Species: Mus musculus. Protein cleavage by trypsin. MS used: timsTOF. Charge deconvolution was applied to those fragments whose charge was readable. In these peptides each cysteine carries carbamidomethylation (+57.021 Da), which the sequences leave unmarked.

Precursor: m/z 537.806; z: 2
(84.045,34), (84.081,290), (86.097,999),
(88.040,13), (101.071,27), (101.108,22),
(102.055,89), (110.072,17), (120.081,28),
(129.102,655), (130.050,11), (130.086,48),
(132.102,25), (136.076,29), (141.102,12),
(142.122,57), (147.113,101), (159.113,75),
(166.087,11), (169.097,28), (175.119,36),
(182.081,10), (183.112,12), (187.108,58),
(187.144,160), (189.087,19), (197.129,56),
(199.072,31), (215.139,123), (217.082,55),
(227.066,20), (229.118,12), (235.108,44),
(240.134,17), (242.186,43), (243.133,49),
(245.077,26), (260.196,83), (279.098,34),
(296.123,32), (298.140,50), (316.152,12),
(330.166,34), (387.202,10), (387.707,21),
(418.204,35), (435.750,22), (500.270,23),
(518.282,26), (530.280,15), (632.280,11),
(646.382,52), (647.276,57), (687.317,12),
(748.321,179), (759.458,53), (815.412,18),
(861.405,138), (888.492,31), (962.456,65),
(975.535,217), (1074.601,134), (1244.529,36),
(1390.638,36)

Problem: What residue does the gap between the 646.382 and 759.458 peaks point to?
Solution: The gap is 113.076, which matches leucine or isoleucine (L/I), residue mass 113.084.

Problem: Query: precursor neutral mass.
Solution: Take the m/z, subtract 1.00728, multiply what remains by 2, and you get 1073.597 Da.

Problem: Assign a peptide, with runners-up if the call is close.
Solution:
1) VSELKEELK | 0.99

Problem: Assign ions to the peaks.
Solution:
* 147.113 = y1 +K
* 260.196 = y2 +L
* 518.282 = y4 +EE
* 646.382 = y5 +K
* 759.458 = y6 +L
* 888.492 = y7 +E
* 975.535 = y8 +S
* 187.108 = b2 +VS
* 316.152 = b3 +E
* 815.412 = b7
* 129.102 = y1-H2O
* 130.086 = y1-NH3
* 242.186 = y2-H2O
* 500.270 = y4-H2O
* 435.750 = y7-H2O++
* 169.097 = b2-H2O
* 298.140 = b3-H2O
* 159.113 = a2
* 1074.601 = parent
* 330.166 = SEL internal
* 84.045 = E-H2O immonium
* 84.081 = K-NH3 immonium
* 86.097 = L/I immonium
* 101.108 = K immonium
* 102.055 = E immonium

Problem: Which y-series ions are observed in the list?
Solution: y1, y2, y4, y5, y6, y7 and y8.

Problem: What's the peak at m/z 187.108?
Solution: m/z 187.108 corresponds to b2, i.e. the first 2 residues (VS), charge 1+.